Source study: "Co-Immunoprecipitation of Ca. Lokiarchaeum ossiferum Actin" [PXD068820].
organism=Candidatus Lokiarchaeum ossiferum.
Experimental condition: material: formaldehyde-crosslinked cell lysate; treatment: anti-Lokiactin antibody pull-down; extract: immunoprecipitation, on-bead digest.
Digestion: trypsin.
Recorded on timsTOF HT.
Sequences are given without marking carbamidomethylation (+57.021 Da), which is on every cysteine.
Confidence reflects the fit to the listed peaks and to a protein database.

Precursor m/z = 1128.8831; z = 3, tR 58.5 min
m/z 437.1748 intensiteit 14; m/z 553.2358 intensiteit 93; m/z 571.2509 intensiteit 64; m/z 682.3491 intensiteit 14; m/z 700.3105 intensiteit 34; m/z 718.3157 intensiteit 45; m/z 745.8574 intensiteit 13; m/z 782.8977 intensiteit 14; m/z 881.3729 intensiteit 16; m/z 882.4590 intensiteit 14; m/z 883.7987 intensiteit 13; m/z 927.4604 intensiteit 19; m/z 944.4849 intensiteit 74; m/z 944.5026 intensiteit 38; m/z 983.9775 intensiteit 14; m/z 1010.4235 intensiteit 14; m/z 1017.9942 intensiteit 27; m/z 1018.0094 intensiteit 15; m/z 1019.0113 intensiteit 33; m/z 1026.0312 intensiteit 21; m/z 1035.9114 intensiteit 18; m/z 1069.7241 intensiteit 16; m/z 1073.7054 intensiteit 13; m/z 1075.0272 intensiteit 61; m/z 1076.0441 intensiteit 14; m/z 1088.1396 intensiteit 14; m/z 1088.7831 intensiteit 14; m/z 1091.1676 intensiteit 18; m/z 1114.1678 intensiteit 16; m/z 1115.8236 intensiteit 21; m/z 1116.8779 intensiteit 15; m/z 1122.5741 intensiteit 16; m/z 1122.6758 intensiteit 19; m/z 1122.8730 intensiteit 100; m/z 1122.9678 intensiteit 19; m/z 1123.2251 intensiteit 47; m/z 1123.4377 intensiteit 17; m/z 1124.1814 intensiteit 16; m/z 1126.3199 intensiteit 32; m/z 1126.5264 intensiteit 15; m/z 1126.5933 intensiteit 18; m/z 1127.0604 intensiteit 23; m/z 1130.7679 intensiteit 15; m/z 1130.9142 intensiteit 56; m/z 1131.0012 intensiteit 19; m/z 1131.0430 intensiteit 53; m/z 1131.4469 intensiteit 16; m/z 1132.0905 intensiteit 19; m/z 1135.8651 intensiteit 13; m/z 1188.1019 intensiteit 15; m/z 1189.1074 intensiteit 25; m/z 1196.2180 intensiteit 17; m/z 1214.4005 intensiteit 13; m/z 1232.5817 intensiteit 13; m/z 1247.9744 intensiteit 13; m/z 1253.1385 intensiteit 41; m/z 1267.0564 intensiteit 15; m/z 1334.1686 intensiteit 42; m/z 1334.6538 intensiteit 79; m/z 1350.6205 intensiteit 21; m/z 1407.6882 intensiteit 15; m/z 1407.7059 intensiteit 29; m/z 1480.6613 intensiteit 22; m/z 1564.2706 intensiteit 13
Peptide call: EQQNAFYEILNM(ox)PNLNEEQRN(deam)GFIQSLK, probability 0.55; or EQQNAFYEILNM(ox)PN(deam)LNEEQRNGFIQSLK, probability 0.10; or EQQNAFYEILNM(ox)PNLN(deam)EEQRNGFIQSLK, probability 0.10; or EQQNAFYEILNM(ox)PNLNEEQRNGFIQ(deam)SLK, probability 0.05
Same sequence; the site is what is uncertain.
Fragment annotation (first sequence): 944.48: y16++ | 1017.99: y17++ | 1075.03: y18++ | 1188.10: y20++ | 1334.17: y22++ | 1407.69: y23++ | 1564.27: y26++ | 571.25: b5 | 718.32: b6 | 881.37: b7 | 1010.42: b8 | 1350.62: b11 | 1122.57: y19-H2O++ | 553.24: b5-H2O | 700.31: b6-H2O | 1480.66: b12-NH3 | 1122.87: precursor-H2O+++